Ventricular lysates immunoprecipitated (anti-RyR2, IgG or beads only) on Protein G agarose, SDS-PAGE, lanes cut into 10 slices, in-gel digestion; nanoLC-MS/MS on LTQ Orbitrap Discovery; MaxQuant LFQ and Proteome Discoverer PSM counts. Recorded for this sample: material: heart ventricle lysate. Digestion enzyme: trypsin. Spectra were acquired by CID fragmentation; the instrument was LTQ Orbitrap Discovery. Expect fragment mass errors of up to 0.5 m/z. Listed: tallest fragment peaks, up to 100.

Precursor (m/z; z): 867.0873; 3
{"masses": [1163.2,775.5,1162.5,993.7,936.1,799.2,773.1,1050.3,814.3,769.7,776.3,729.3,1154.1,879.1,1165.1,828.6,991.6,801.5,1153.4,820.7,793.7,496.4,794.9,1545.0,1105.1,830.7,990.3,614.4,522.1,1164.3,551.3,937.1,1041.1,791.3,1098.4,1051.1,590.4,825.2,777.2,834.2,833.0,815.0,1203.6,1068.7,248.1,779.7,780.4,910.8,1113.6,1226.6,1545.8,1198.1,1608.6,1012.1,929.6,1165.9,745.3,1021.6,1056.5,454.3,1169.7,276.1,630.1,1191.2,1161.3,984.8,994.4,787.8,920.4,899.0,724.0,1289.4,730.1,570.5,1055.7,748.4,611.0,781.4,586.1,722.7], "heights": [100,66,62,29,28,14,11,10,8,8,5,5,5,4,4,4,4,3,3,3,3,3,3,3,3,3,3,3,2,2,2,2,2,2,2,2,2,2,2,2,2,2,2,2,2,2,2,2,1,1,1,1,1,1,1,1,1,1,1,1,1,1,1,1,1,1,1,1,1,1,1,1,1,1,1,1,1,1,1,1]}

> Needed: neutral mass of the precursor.
The value is 2598.240 Da, the product of (m/z − 1.00728) and 3.

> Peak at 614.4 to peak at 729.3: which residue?
For a gap of 114.9, the match is aspartate (D), with residue mass 115.0.

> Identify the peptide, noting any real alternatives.
(cam)-M(ox)APQLDNPDSPQQISISNSEARK (confidence 85%); else other (confidence 15%)

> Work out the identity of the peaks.
590.4: y5, 991.6: y9, 496.4: y9^2, 1545.0: y14, 773.1: y14^2, 830.7: y15^2, 879.1: y16^2, 936.1: y17^2, 993.7: y18^2, 1050.3: y19^2, 1162.5: y21^2, 775.5: y21^3, 799.2: y22^3, 614.4: b5, 729.3: b6

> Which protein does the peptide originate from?
Laminin subunit alpha-2 (Lama2, Q60675), residues 550 to 572.

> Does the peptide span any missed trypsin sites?
The missed-cleavage count is 1, with no cut after R22.